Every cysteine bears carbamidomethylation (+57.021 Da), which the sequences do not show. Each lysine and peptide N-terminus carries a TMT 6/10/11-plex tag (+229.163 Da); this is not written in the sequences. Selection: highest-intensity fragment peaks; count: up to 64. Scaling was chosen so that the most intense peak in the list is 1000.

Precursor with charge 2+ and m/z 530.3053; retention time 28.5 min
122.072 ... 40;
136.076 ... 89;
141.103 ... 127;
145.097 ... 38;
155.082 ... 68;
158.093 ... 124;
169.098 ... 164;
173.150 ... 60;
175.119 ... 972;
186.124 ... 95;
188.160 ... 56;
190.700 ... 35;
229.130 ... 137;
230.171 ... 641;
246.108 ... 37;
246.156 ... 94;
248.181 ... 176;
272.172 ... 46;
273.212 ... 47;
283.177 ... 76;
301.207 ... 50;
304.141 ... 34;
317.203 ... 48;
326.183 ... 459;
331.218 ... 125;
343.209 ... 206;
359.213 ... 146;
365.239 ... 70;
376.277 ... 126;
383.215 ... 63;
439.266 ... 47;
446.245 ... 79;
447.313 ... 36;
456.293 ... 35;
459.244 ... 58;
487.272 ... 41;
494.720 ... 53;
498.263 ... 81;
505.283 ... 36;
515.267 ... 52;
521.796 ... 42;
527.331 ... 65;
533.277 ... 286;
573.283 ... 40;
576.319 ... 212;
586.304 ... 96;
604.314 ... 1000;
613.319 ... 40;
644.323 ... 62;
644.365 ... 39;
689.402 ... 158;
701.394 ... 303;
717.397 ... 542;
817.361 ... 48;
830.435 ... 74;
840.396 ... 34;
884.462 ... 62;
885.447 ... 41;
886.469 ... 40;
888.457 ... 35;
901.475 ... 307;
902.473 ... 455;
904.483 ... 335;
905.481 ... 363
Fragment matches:
| m/z | ion |
|---|---|
| 175.119 | y1 |
| 246.156 | y2 |
| 343.209 | y3 |
| 456.293 | y4 |
| 527.331 | y5 |
| 701.394 | y7 |
| 359.213 | b1 |
| 446.245 | b2 |
| 533.277 | b3 |
| 604.314 | b4 |
| 717.397 | b5 |
| 158.093 | y1-NH3 |
| 229.130 | y2-NH3 |
| 326.183 | y3-NH3 |
| 439.266 | y4-NH3 |
| 515.267 | b3-H2O |
| 586.304 | b4-H2O |
| 331.218 | a1 |
| 505.283 | a3 |
| 576.319 | a4 |
| 689.402 | a5 |
| 521.796 | p-NH3^2 |
| 141.103 | PA-CO internal |
| 169.098 | PA internal |
| 246.108 | SSA internal |
| 230.171 | cleaved tag |
Candidates, best first:
1. ESSAIPAR, probability 99%
Modified residues: only the fixed ones
Molecular formula: C42[13C]4H79N12[15N]O15
Theoretical neutral mass: 1058.5923 Da
Mass error: +3.5 ppm
Share of listed intensity explained: 64%
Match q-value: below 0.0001
Protein: GRIP1-associated protein 1 (Gripap1, Q8VD04)
Residues: 645-652
Organism: Mus musculus
Observed mass: 1058.596 Da
Order taken from the database: none

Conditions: Source organism: Mus musculus. Sample details: material: spinal cord, Triton X-100 insoluble fraction; extract: 0.5% Triton X-100 insoluble fraction. enzyme=trypsin. The spectra were recorded on Orbitrap Fusion Lumos.